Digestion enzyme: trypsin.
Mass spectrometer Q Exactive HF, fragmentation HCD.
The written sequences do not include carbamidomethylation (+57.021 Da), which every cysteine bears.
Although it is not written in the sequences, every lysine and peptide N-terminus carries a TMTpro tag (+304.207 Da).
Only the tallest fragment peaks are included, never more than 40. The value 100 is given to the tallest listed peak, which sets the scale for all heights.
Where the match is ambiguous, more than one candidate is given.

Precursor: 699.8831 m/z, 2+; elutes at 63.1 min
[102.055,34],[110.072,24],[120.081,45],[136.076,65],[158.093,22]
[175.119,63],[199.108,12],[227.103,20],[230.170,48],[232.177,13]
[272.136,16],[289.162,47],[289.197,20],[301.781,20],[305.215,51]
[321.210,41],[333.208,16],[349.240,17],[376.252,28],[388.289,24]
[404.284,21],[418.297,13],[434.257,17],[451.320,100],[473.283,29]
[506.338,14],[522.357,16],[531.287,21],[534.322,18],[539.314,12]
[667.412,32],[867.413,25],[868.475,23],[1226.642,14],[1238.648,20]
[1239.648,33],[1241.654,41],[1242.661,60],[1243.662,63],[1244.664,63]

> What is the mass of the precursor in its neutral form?
1397.752 Da, where the mass equals 2 times (m/z − 1.00728).

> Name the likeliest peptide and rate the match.
* AYLSELENR, 99%

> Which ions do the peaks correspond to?
  175.119 y1
  289.162 y2
  531.287 y4
  376.252 b1
  539.314 b2
  868.475 b5
  158.093 y1-17
  272.136 y2-17
  102.055 immonium E
  136.076 immonium Y
  305.215 whole tag

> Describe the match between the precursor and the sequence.
The calculated value is m/z 699.8810, and the resulting error is +2.9 ppm.

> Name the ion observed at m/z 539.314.
What appears at m/z 539.314 is b2, namely the first 2 residues (AY), charge 1+.

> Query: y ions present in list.
y1, y2 and y4.

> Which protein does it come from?
Transcription factor HY5 (HY5, O24646), residues 111 to 119 (shared; other genes: 2).